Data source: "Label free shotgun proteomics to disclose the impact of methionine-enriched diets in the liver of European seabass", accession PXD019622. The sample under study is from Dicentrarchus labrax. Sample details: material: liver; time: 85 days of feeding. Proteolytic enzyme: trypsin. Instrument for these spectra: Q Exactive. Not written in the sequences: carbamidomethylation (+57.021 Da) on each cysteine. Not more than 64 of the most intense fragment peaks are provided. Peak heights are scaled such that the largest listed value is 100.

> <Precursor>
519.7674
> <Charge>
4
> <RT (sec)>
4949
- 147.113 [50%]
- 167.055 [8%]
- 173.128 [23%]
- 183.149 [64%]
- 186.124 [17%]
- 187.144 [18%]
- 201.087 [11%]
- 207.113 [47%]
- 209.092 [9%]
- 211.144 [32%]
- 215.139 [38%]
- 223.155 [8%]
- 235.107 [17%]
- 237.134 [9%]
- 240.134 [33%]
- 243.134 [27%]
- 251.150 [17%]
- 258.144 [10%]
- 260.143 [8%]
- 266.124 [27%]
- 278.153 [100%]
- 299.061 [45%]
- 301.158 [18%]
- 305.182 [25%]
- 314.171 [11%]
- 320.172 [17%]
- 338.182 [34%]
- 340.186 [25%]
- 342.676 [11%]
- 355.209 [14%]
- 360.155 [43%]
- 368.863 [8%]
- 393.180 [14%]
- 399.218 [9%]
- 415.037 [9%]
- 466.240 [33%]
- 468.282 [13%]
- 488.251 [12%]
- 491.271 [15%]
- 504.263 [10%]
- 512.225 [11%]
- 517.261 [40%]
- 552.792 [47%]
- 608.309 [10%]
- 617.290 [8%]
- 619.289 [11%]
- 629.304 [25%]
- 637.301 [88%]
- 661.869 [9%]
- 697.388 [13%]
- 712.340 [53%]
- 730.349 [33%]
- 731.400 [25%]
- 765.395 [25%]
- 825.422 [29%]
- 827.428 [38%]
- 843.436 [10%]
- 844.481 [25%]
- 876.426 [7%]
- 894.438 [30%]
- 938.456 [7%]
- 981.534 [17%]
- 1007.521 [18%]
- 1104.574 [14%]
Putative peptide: SLHQYTLEPLEKPFDMK, probability 0.99
Mods: none; Elemental formula: C95H146N22O28S; Precursor mass error: +0.4 ppm; Explained intensity: 69%; Cleavages seen: 13 of 16; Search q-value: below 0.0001; From protein: Coatomer subunit gamma (copg2, A0A8C4I4I6); Measured neutral mass: 2075.040 Da
Matched peaks:
| m/z | ion |
|---|---|
| 147.11 | y1 |
| 173.13 | a2 |
| 183.15 | internal PL-CO |
| 187.14 | internal TL-CO |
| 211.14 | internal PL |
| 215.14 | internal TL |
| 223.16 | internal LH-CO |
| 240.13 | internal EK-H2O |
| 243.13 | internal LE |
| 251.15 | internal LH |
| 258.14 | internal EK |
| 260.14 | y2-H2O |
| 266.12 | internal HQ |
| 278.15 | y2 |
| 320.17 | b3-H2O |
| 338.18 | b3 |
| 340.19 | internal LEP |
| 360.16 | internal PFD |
| 368.86 | y9^3 |
| 393.18 | y3 |
| 466.24 | b4 |
| 468.28 | internal PLEK |
| 488.25 | internal KPFD |
| 504.26 | y8^2 |
| 552.79 | y9^2 |
| 608.31 | y10-H2O^2 |
| 619.29 | y5-H2O |
| 629.30 | b5 |
| 637.30 | y5 |
| 712.34 | b6-H2O |
| 730.35 | b6 |
| 765.40 | y6 |
| 825.42 | b7-H2O |
| 843.44 | b7 |
| 876.43 | y7-H2O |
| 894.44 | y7 |
| 1007.52 | y8 |
| 1104.57 | y9 |